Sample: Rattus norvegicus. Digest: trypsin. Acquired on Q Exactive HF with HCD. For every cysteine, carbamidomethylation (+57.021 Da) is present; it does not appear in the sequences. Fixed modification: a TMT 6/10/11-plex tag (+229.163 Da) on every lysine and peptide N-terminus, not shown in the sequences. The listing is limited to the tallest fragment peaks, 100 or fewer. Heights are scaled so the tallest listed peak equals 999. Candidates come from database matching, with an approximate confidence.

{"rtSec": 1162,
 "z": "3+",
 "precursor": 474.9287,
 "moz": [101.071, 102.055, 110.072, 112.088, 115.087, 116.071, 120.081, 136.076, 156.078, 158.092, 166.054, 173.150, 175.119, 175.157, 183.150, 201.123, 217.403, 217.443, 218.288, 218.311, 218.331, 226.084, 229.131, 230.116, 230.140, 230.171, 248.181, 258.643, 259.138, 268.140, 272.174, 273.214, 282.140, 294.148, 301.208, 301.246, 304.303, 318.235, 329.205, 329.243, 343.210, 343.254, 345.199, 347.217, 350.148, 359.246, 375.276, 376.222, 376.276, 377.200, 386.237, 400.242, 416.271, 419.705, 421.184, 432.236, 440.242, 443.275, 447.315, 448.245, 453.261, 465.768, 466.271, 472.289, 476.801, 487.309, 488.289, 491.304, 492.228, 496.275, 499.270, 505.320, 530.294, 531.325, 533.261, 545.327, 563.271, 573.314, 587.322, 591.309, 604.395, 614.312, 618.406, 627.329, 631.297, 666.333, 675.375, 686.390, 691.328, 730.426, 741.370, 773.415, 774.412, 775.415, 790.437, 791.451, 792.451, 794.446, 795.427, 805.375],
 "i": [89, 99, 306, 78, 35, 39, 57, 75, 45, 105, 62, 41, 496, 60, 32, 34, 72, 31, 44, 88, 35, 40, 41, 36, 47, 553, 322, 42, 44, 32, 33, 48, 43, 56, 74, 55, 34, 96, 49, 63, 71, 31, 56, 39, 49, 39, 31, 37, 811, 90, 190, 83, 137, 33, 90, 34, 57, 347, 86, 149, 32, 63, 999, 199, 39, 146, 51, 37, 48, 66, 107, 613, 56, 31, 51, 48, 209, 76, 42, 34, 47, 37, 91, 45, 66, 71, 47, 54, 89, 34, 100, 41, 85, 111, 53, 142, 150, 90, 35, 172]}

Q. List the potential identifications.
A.
1. M[+15.9949]ADQNLEK (0.99)

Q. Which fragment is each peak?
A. 101.071 imm Q, 102.055 imm E, 230.171 tag ion, 359.246 y1-NH3+, 376.276 y1+, 448.245 b2+, 487.309 y2-H2O+, 488.289 y2-NH3+, 499.270 b3-CH4SO+, 505.320 y2+, 563.271 b3+, 618.406 y3+, 627.329 b4-CH4SO+, 691.328 b4+, 741.370 b5-CH4SO+, 805.375 b5+

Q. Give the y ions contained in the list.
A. y1, y2 and y3.

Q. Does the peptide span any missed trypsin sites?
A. No, none.

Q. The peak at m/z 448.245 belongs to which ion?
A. Ion b2+ is the peak at m/z 448.245: the first 2 residues (MA), charge 1+.

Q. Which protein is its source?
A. Vesicle transport protein USE1 (Use1, A0A8I6A1D9), residues 227 to 234; the same sequence is also encoded elsewhere (other genes: 1).